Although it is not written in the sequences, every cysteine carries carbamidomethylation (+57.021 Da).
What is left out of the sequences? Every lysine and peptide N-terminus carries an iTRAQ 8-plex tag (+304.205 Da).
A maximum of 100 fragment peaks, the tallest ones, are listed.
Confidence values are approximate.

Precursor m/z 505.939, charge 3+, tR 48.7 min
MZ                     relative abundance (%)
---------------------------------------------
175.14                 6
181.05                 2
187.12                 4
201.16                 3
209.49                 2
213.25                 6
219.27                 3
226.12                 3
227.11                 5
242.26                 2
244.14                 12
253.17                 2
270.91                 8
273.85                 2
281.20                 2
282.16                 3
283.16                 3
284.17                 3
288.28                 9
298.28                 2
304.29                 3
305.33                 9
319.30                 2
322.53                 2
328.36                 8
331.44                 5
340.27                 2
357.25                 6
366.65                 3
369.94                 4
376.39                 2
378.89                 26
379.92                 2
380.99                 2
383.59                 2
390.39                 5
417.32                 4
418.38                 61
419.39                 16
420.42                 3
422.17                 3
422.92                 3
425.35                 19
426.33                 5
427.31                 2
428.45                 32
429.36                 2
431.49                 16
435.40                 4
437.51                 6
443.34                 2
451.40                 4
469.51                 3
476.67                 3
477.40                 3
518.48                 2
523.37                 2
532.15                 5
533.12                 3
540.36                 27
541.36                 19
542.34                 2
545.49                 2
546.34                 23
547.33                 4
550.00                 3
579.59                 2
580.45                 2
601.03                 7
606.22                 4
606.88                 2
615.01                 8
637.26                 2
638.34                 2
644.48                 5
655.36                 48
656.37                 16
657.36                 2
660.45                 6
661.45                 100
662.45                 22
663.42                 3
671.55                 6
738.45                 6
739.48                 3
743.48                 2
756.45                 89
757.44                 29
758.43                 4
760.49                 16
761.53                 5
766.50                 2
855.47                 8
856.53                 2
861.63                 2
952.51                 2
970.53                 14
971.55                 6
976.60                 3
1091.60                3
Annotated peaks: 661.45 (b3) | 756.45 (y6) | 418.38 (b1) | 655.36 (y5) | 428.45 (y7^2) | 757.44 (y6 iso1) | 540.36 (y4) | 378.89 (y6^2) | 546.34 (b2 or b7^2) | 662.45 (b3 iso1) | 425.35 (y3) | 760.49 (b4) | 656.37 (y5 iso1) | 431.49 (b5^2) | 419.39 (b1 iso1) | 970.53 (y8) | 288.28 (y2) | 615.01 (b8^2) | 328.36 (y5^2) | 855.47 (y7) | 175.14 (y1) | 971.55 (y8 iso1) | 426.33 (y3 iso1) | 390.39 (a1) | 761.53 (b4 iso1) | 1091.60 (b7) | 976.60 (b6) | 523.37 (y4-NH3) | 856.53 (y7 iso1) | 743.48 (b4-NH3) | 861.63 (b5)
Peptide: LQDVTDDHIR
Posterior probability: 99%
Other possibilities: -
Theoretical neutral mass: 1514.7996 Da
Cleavages seen: 9 of 9
Observed mass: 1514.795 Da
Order not fixed by the main ion series: none

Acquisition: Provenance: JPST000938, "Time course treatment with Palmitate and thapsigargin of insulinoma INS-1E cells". The sample analysed here came from Rattus rattus. Recorded for this sample: material: INS-1E insulinoma cells; strain: INS-1E. The enzyme used for digestion was trypsin. MS/MS on LTQ Orbitrap Velos, fragmentation by CID. Fragment masses are of low resolution, good to about 0.5 m/z.